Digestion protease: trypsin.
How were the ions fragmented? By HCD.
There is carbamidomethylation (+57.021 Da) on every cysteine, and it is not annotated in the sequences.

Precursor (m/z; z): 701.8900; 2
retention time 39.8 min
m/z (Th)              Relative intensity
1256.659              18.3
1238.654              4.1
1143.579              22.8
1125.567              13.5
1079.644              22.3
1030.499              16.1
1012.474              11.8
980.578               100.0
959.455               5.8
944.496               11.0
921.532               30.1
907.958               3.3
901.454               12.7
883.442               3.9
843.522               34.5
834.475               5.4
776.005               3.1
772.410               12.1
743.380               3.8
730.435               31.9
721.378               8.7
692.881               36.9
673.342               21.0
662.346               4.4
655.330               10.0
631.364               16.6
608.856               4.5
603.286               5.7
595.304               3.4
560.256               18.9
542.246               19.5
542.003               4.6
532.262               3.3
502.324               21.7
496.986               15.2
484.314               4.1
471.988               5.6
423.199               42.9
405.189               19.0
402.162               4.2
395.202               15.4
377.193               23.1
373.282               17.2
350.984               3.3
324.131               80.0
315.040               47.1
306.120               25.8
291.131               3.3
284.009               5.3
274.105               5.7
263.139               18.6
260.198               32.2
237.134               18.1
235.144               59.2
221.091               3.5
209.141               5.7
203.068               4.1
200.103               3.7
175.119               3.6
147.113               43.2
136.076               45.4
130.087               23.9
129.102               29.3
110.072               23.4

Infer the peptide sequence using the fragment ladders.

The neutral mass is 1401.765 Da for the 2+ precursor at m/z 701.8900.

Reading the y ions from the C-terminus, with water plus a proton (19.018) as the start:
y1 147.113: +128.095 = K
y2 260.198: +113.085 = L/I
y3 373.282: +113.084 = L/I
y4 502.324: +129.042 = E
y5 631.364: +129.040 = E
y6 730.435: +99.071 = V
y7 843.522: +113.087 = L/I
y8 980.578: +137.056 = H
y9 1079.644: +99.066 = V
What is left from the last y ion to MH+: 323.13 = a gap consistent with H + W

We read the b series from the N-terminus, starting from a proton (1.007):
b ion 324.131: +323.124 = a gap consistent with H + W
b ion 423.199: +99.068 = V
b ion 560.256: +137.057 = H
b ion 673.342: +113.086 = L/I
b ion 772.410: +99.068 = V
b ion 901.454: +129.044 = E
b ion 1030.499: +129.045 = E
b ion 1143.579: +113.080 = L/I
b ion 1256.659: +113.080 = L/I
Spacing between the final b ion and MH+ minus water: 128.10 = K

The steps fix <gap 323.124>VHLVEELLK, where a mass stands for residues that they leave open. I and L are not distinguished.

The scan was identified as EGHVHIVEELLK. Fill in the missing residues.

The gap of 323.124 is EGH, calculated 323.123.
Its calculated mass is 1401.762 Da, and the precursor gives 1401.765.

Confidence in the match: very strong
Marked peaks:
110.072,imm H
129.102,y1-18
130.087,y1-17
147.113,y1
209.141,int HV-28
237.134,int HV
260.198,y2
306.120,b3-18
324.131,b3
373.282,y3
395.202,a4
405.189,b4-18
423.199,b4
484.314,y4-18
502.324,y4
532.262,a5
542.246,b5-18
560.256,b5
608.856,y10^2
631.364,y5
655.330,b6-18
673.342,b6
692.881,precursor-18^2
730.435,y6
772.410,b7
843.522,y7
883.442,b8-18
901.454,b8
980.578,y8
1030.499,b9
1079.644,y9
1125.567,b10-18
1143.579,b10
1238.654,b11-18
1256.659,b11